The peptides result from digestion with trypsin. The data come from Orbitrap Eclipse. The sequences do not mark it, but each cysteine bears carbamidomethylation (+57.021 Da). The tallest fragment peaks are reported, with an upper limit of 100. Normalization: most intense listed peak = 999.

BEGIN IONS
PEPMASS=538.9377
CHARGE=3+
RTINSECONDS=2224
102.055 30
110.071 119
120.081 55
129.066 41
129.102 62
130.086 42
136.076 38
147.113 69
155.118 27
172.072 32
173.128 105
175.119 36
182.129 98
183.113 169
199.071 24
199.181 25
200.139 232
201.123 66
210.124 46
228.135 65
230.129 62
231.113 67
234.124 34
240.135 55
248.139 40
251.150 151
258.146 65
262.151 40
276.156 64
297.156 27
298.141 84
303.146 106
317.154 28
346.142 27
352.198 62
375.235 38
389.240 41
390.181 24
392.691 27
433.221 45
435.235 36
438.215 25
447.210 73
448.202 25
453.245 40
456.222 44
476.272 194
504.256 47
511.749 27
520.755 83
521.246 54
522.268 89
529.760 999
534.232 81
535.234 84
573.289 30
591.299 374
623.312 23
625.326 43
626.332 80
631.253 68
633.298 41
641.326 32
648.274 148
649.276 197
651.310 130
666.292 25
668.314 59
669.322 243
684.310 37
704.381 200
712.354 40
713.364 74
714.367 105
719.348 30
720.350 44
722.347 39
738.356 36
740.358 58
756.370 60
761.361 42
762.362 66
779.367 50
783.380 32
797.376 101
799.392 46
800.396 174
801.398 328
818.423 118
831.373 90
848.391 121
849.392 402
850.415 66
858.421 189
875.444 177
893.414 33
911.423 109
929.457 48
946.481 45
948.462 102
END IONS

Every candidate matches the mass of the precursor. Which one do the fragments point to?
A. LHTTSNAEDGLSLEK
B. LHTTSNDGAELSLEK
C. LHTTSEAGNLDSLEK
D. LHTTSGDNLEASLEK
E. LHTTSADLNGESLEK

C = LHTTSEAGNLDSLEK. The number of matched b and y ions is 7 for A, 7 for B, 16 for C, 7 for D and 7 for E.

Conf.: very high, 99%
Fragment matches: {"591.299": "y5", "801.398": "y7-17", "669.322": "b6", "200.139": "int NL-28", "704.381": "y6", "476.272": "y4", "858.421": "y8-17", "875.444": "y8", "183.113": "int SL-18", "251.150": "b2", "651.310": "b6-18", "110.071": "immonium H", "818.423": "y7", "911.423": "b9", "173.128": "int SL-28", "797.376": "b8", "522.268": "b5-18", "447.210": "b9-18^2+", "147.113": "y1", "201.123": "int SL", "228.135": "int NL", "258.146": "y2-18", "276.156": "y2", "352.198": "b3", "230.129": "y4-17^2+", "129.102": "y1-18", "740.358": "b7", "779.367": "b8-18", "929.457": "y9-17", "946.481": "y9", "130.086": "y1-17", "389.240": "y3", "129.066": "int AG", "453.245": "b4", "722.347": "b7-18", "435.235": "b4-18", "893.414": "b9-18", "172.072": "int GN", "641.326": "a6", "102.055": "immonium E", "573.289": "y5-18"}